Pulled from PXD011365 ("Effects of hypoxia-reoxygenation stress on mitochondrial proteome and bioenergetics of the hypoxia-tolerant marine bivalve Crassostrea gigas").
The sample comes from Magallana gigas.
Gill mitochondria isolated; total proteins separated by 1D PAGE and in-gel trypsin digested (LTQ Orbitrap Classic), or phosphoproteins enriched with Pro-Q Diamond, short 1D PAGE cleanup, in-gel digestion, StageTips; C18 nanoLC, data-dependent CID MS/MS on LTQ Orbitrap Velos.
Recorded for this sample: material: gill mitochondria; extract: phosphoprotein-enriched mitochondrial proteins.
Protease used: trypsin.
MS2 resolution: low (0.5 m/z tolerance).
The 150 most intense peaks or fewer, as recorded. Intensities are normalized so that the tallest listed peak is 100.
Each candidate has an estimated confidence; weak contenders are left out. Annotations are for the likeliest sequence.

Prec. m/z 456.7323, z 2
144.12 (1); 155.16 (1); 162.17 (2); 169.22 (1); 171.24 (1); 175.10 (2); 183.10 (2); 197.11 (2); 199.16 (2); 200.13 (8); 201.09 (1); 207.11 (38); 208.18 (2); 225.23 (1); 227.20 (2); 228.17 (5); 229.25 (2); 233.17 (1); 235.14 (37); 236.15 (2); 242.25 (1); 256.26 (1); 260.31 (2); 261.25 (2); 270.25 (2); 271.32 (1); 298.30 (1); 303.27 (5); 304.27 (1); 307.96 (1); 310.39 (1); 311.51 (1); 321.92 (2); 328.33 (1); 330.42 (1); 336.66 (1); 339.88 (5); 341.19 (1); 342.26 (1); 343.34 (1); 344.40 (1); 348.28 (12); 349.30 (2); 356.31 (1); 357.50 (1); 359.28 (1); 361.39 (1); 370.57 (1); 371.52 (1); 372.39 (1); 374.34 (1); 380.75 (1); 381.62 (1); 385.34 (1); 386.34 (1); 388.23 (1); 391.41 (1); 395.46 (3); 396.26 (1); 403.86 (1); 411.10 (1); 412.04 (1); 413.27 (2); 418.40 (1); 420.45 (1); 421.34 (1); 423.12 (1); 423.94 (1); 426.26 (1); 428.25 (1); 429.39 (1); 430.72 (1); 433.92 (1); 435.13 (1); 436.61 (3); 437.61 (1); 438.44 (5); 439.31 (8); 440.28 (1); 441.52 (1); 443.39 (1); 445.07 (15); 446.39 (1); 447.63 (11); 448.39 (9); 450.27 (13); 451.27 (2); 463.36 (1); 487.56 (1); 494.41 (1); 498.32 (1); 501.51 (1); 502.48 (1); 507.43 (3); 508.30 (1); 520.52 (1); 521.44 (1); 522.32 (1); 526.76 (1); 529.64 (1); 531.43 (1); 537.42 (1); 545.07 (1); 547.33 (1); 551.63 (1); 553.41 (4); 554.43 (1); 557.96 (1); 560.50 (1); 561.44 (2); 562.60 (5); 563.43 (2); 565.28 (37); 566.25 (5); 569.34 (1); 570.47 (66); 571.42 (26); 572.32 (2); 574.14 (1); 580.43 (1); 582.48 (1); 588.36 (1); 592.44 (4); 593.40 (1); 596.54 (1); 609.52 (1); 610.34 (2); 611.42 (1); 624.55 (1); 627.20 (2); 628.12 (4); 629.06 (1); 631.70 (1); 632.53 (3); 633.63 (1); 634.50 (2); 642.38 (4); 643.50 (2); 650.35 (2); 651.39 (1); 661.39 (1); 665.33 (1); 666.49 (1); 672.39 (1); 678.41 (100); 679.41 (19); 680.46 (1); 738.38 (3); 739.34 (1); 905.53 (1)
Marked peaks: 175.10 [y1], 303.27 [y2], 450.27 [y3], 565.28 [y4], 678.41 [y5], 339.88 [y5 2+], 413.27 [y6 2+], 235.14 [b2], 348.28 [b3], 738.38 [b6], 592.44 [b5-H2O], 207.11 [a2], 447.63 [precursor-H2O 2+], 451.27 [y3 M+1], 566.25 [y4 M+1], 593.40 [b5-H2O M+1], 679.41 [y5 M+1], 739.34 [b6 M+1]
Leading candidate: SFLDFQR (firm, 99%)
Mods: none
Error: -0.1 ppm
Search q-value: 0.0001
Order not fixed by the main ion series: none